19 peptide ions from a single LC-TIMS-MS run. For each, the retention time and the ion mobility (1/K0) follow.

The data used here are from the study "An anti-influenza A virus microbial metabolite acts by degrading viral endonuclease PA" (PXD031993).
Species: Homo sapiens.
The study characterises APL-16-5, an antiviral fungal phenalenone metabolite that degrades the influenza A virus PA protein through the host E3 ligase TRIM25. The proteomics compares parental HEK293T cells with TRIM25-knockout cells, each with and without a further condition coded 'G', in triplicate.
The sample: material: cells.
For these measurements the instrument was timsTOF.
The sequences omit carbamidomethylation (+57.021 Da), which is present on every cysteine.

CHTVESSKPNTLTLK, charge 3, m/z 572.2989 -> 1/K0 0.884, RT 13.4 min
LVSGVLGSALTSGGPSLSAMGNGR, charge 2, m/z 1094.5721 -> 1/K0 1.237, RT 69.5 min
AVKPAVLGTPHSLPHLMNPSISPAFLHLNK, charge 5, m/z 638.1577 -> 1/K0 0.992, RT 62.5 min
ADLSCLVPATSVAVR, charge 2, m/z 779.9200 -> 1/K0 1.043, RT 58.7 min
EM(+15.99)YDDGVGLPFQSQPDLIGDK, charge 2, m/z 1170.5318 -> 1/K0 1.267, RT 67.7 min
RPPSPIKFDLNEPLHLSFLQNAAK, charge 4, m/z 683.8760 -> 1/K0 0.935, RT 69.0 min
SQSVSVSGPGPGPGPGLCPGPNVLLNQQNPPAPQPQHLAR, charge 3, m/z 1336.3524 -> 1/K0 1.181, RT 56.6 min
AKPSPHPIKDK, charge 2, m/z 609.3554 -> 1/K0 0.942, RT 6.1 min
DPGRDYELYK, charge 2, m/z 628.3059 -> 1/K0 0.955, RT 21.7 min
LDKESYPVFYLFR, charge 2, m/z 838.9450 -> 1/K0 1.109, RT 74.7 min
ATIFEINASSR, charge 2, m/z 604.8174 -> 1/K0 0.910, RT 43.6 min
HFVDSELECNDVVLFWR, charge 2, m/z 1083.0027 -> 1/K0 1.221, RT 74.5 min
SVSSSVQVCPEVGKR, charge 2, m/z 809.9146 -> 1/K0 1.089, RT 19.7 min
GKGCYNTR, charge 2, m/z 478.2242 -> 1/K0 0.807, RT 2.4 min
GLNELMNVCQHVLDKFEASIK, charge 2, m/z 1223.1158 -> 1/K0 1.329, RT 81.2 min
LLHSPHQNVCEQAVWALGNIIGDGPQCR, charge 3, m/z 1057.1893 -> 1/K0 1.064, RT 70.1 min
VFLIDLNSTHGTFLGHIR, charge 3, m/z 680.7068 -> 1/K0 0.974, RT 67.1 min
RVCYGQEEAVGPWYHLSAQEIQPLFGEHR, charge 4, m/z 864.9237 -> 1/K0 1.062, RT 66.8 min
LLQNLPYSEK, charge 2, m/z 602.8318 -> 1/K0 0.944, RT 37.0 min